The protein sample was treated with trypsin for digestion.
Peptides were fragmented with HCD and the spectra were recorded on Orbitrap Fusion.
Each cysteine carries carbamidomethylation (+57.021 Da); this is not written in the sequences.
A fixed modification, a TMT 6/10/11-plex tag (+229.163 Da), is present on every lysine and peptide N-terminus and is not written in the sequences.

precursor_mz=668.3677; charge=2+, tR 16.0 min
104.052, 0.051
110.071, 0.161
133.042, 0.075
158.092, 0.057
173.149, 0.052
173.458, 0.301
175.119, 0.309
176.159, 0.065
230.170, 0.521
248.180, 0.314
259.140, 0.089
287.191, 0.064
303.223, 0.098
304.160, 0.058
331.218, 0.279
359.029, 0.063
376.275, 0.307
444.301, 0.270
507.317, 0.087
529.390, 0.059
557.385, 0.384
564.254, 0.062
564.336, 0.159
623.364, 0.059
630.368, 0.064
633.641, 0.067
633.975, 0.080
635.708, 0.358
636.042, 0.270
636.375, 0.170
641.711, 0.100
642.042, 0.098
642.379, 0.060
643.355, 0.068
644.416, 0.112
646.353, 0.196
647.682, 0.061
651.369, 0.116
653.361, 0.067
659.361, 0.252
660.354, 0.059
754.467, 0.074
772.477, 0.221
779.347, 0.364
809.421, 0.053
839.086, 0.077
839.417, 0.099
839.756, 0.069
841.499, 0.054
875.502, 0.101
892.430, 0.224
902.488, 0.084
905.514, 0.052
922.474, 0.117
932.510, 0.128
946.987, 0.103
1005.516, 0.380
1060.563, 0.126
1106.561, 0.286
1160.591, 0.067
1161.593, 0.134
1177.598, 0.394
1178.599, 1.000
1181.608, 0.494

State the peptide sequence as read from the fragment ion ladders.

With m/z 668.3677 and charge 2+, the precursor has a neutral mass of 1334.721 Da.

Starting from water plus a proton (19.018), the y series reads from the C-terminus:
y1 175.119: +156.101 = R
y 564.254: +389.135 = a gap of unknown composition
y 779.347: +215.093 = possibly N + T, or Q + S
y 892.430: +113.083 = L/I
y 1005.516: +113.086 = L/I
Remainder from the last y ion to MH+: 330.21 = T with the terminal +229.16

b ladder (N-terminus first), start = proton (1.007):
b1 331.218: +330.211 = T with the terminal +229.16
b2 444.301: +113.083 = L/I
b3 557.385: +113.084 = L/I
b4 644.416: +87.031 = S
b5 772.477: +128.061 = Q
b6 932.510: +160.033 = C(+57.02)
b7 1060.563: +128.053 = Q
MH+ less water exceeds the last b ion by 257.15, corresponding to possibly R + T

Given the precursor mass, the b ion at 1060.563 and the y ion at 175.119 break bonds that are 101.05 apart: T

It matches TLISQCQTR, which is 1334.718 Da by calculation. Caveat: nothing in these steps tells L from I.

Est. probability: 0.99
Explained peaks: 230.170 (tag ion), 557.385 (b_3), 1005.516 (y_8), 779.347 (y_6), 175.119 (y_1), 331.218 (b_1), 444.301 (b_2), 659.361 (parent-H2O(2+)), 892.430 (y_7), 772.477 (b_5), 932.510 (b_6), 1060.563 (b_7), 644.416 (b_4), 303.223 (a_1), 259.140 (y_2-NH3), 133.042 (imm. C(cam)), 754.467 (b_5-H2O), 564.254 (y_4), 529.390 (a_3), 158.092 (y_1-NH3)